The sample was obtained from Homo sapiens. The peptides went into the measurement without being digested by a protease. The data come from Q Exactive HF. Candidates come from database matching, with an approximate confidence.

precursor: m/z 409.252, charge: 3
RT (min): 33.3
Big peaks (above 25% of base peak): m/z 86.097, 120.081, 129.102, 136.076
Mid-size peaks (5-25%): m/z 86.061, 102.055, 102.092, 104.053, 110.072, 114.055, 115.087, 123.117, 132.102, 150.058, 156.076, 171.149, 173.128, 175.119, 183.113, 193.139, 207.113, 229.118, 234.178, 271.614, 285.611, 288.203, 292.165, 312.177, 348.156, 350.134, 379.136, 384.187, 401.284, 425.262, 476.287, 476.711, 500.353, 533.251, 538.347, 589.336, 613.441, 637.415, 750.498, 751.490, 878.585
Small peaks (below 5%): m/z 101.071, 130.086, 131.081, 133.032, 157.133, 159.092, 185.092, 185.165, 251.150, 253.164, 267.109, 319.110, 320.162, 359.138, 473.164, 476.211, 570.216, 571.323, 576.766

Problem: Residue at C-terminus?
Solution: H = histidine.

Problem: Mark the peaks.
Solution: 156.08 [y1], 312.18 [y2], 425.26 [y3], 538.35 [y4], 637.42 [y5], 750.50 [y6], 114.06 [b1], 185.09 [b2], 348.16 [b3], 589.34 [b5], 571.32 [b5-H2O], 86.06 [a1], 320.16 [a3], 292.17 [internal-YK], 476.29 [internal-AYKL], 86.10 [imm(L/I)], 110.07 [imm(H)], 136.08 [imm(Y)]

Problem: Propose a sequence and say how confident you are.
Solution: [+42.0106]-AAYKLVLIRH - confident, 99%

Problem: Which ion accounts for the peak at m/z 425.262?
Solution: Assignment for m/z 425.262: y3, i.e. the last 3 residues (IRH), charge 1+.